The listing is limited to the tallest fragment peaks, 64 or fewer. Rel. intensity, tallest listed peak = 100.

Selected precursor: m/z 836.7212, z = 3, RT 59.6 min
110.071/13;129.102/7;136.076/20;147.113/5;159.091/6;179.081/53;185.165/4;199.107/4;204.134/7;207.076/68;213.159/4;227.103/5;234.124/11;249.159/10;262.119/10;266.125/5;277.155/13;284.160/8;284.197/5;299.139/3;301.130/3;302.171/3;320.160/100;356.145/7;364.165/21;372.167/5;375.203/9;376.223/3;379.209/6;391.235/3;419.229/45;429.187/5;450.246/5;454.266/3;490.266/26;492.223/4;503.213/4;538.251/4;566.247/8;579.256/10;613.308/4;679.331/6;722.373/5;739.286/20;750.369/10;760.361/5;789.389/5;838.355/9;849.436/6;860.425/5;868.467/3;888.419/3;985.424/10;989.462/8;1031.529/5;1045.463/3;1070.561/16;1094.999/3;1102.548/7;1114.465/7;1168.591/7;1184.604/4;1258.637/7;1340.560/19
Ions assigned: {"Imm-H": 110.071, "y1-H2O": 129.102, "Imm-Y": 136.076, "y1": 147.113, "a1": 179.081, "internal LV-CO": 185.165, "internal PE-CO": 199.107, "y2": 204.134, "b1": 207.076, "internal LV": 213.159, "internal PE": 227.103, "internal GHA": 266.125, "internal LVA": 284.197, "internal YH": 301.130, "b2": 320.160, "internal PEE": 356.145, "y3": 364.165, "internal HAY": 372.167, "internal ALGH": 379.209, "a3": 391.235, "b3": 419.229, "internal GHAY": 429.187, "b4": 490.266, "y4": 492.223, "internal PEEF": 503.213, "y5": 579.256, "y6": 739.286, "y7": 838.355, "b8": 868.467, "y8": 985.424, "b9": 1031.529, "y18^2": 1045.463, "y19^2": 1094.999, "y9": 1114.465, "b10": 1168.591, "y11": 1340.560}
ID: [Carbamyl]-YLVALGHAYHPEEFVC[Carbamidomethyl]SQC[Carbamidomethyl]GK (almost certain)
Calculated monoisotopic mass: 2507.1362 Da | Precursor error: +2.2 ppm | Taxon: Homo sapiens | Precursor neutral mass: 2507.142 Da

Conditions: Sample organism: Homo sapiens. Proteins were subjected to digestion with trypsin. Ions fragmented via HCD.